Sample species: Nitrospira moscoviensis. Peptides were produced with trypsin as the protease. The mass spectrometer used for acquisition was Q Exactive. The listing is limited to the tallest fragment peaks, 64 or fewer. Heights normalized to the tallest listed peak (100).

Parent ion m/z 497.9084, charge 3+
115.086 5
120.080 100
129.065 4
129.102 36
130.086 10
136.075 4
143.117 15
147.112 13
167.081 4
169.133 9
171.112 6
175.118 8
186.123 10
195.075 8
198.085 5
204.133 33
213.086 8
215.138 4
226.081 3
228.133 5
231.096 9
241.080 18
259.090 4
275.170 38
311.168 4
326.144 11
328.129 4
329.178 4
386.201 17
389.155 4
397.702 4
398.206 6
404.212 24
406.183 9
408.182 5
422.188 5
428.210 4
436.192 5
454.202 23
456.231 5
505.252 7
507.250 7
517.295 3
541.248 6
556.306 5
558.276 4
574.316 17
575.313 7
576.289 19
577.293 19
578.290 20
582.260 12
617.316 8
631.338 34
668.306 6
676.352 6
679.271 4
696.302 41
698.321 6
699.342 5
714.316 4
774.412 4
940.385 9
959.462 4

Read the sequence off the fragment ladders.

Converting the precursor at m/z 497.9084 (3+) to neutral mass gives 1490.703 Da.

Reading the y ions from the C-terminus, with water plus a proton (19.018) as the start:
y1 147.112: +128.094 = K
y2 204.133: +57.021 = G
y3 275.170: +71.037 = A
y4 404.212: +129.042 = E
y5 517.295: +113.083 = L/I
y6 574.316: +57.021 = G
y7 631.338: +57.022 = G
Delta (MH+ - last y): 860.37 = an unread stretch

b ions read from the N-terminal end; the starting point is a proton (1.007):
b2 259.090: +258.083 = possibly E + E
b? 714.316: +455.226 = an unread stretch

Between the cleavages of b 714.316 and y 631.338, by the precursor mass: 147.06 = F

What the steps support is (258.083 Da)(455.226 Da)FGGLEAGK; they leave the rest open. L is written for L/I.

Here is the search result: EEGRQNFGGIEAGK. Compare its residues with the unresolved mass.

258.083 = EE (calculated 258.085)
455.226 = GRQN (calculated 455.224)
Peptide mass: 1490.711 Da (calculated).

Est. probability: 0.99
Fragment matches: 120.080: immonium F, 696.302: b6-H2O, 275.170: y3, 129.102: y1-H2O, 631.338: y7, 204.133: y2, 404.212: y4, 454.202: b4-H2O, 241.080: b2-H2O, 386.201: y4-H2O, 574.316: y6, 143.117: internal GI-CO, 147.112: y1, 582.260: b5-H2O, 130.086: y1-NH3, 186.123: y2-H2O, 231.096: a2, 617.316: y12²⁺, 171.112: internal GI, 422.188: b7-H2O²⁺, 556.306: y6-H2O, 228.133: internal GGI, 456.231: internal GRQN, 129.065: internal AG, 714.316: b6, 259.090: b2, 517.295: y5